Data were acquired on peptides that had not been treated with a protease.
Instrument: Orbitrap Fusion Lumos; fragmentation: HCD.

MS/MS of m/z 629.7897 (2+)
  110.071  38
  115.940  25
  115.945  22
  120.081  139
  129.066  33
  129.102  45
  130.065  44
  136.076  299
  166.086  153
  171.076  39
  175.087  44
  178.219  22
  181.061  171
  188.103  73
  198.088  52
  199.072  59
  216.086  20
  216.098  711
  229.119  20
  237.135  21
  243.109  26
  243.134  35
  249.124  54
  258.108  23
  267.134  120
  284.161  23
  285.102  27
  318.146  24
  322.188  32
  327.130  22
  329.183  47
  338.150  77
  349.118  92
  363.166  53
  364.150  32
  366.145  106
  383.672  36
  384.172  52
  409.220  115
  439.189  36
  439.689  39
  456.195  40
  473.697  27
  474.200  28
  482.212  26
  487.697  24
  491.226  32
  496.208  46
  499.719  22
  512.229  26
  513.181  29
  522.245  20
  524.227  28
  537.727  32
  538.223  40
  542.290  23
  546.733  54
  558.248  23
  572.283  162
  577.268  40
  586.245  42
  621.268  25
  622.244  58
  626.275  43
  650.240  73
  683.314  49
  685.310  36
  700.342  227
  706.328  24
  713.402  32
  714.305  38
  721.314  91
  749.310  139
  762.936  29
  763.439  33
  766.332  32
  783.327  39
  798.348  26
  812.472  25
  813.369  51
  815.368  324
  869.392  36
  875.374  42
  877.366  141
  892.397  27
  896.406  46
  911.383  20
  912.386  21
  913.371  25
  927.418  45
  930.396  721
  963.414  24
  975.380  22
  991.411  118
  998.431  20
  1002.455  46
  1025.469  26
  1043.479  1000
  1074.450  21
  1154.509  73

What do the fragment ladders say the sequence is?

The precursor at m/z 629.7897, charge 2+, has a neutral mass of 1257.565 Da.

We read the y series from the C-terminus, starting from water plus a proton (19.018):
y1 166.086: +147.068 = F
y2 322.188: +156.102 = R
y3 409.220: +87.032 = S
y4 572.283: +163.063 = Y
y5 700.342: +128.059 = Q
y6 815.368: +115.026 = D
y7 930.396: +115.028 = D
y8 1043.479: +113.083 = L/I
How far from the last y ion to MH+? 215.09 = possibly N + T, or Q + S (order not shown)

Stepping through the b ions from the N-terminus, beginning from a proton (1.007):
b2 216.098: +215.091 = possibly N + T, or Q + S (order not shown)
b3 329.183: +113.085 = L/I

Together the steps give [gap 215.091]LDDQYSRF, with each open stretch written as its mass. L is written for L/I.

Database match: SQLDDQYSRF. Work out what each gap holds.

215.091 Da is SQ, whose residues add up to 215.091.
Calculated mass 1257.563 Da; observed 1257.565 Da.

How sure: 99%
Identified fragments: 120.081 [F immonium], 136.076 [Y immonium], 166.086 [y1], 188.103 [a2], 198.088 [b2-H2O], 199.072 [b2-NH3], 216.098 [b2], 229.119 [int LD], 322.188 [y2], 329.183 [b3], 409.220 [y3], 522.245 [y8++], 572.283 [y4], 577.268 [y9-H2O++], 683.314 [y5-NH3], 700.342 [y5], 798.348 [y6-NH3], 815.368 [y6], 912.386 [y7-H2O], 913.371 [y7-NH3], 930.396 [y7], 1025.469 [y8-H2O], 1043.479 [y8], 1154.509 [y9-NH3]